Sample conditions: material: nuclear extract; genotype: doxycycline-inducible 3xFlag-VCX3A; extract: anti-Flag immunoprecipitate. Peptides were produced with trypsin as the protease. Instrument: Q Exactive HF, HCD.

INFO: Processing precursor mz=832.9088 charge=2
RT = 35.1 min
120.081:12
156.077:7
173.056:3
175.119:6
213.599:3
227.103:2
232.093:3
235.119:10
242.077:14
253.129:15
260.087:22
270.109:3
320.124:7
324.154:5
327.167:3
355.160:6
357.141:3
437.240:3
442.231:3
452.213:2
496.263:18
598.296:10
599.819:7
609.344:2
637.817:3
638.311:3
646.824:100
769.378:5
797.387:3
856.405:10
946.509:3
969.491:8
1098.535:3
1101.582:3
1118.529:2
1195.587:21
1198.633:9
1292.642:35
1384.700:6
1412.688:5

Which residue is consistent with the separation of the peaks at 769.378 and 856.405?
Taking the difference yields 87.027, in agreement with serine (S), residue mass 87.032.

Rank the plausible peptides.
DGSLPPELSC(cam)IPSHR
Probability correct: 0.99

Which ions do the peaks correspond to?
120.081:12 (unknown)
156.077:7 (unknown)
173.056:3 (b2)
175.119:6 (y1)
213.599:3 (unknown)
227.103:2 (internal-PE)
232.093:3 (a3)
235.119:10 (unknown)
242.077:14 (b3-H2O)
253.129:15 (unknown)
260.087:22 (b3)
270.109:3 (unknown)
320.124:7 (unknown)
324.154:5 (internal-PPE)
327.167:3 (unknown)
355.160:6 (b4-H2O)
357.141:3 (unknown)
437.240:3 (internal-LPPE)
442.231:3 (unknown)
452.213:2 (b5-H2O)
496.263:18 (y4)
598.296:10 (y10++)
599.819:7 (unknown)
609.344:2 (y5)
637.817:3 (y11-H2O++)
638.311:3 (y11-NH3++)
646.824:100 (y11++)
769.378:5 (y6)
797.387:3 (unknown)
856.405:10 (y7)
946.509:3 (unknown)
969.491:8 (y8)
1098.535:3 (y9)
1101.582:3 (unknown)
1118.529:2 (unknown)
1195.587:21 (y10)
1198.633:9 (unknown)
1292.642:35 (y11)
1384.700:6 (unknown)
1412.688:5 (unknown)

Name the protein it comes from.
FK506-binding protein 15 (FKBP15, Q5T1M5), residues 1022 to 1036.

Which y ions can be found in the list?
y1, y4, y5, y6, y7, y8, y9, y10 and y11.

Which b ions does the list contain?
b2 and b3.